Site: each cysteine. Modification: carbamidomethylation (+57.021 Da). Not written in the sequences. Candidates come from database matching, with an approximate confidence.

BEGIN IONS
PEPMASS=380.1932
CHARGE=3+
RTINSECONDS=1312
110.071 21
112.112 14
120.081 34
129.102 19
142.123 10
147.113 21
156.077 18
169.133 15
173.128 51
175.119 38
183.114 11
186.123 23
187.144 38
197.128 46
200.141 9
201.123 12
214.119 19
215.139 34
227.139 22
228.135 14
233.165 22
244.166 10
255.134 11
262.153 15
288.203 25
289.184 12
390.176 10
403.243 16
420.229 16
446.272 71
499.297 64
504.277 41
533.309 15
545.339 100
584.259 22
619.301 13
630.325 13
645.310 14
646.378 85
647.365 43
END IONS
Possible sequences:
  EIVNVGHSFH, probability 0.35
  HGCHTVIASR selected as M+1, probability 0.20
Another sequence also explains some of the peaks.
Precursor neutral mass: 1137.558 Da
Assigned peaks under the best match: immonium H 110.071, immonium F 120.081, y1 156.077, a2 215.139, y3 390.176, y5 584.259

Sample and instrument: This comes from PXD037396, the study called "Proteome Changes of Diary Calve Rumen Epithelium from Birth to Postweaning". The biological source of the sample is Bos taurus. The sample: strain: Holstein; material: rumen epithelium. The peptides come from proteins digested with trypsin. Instrument: Q Exactive HF, HCD.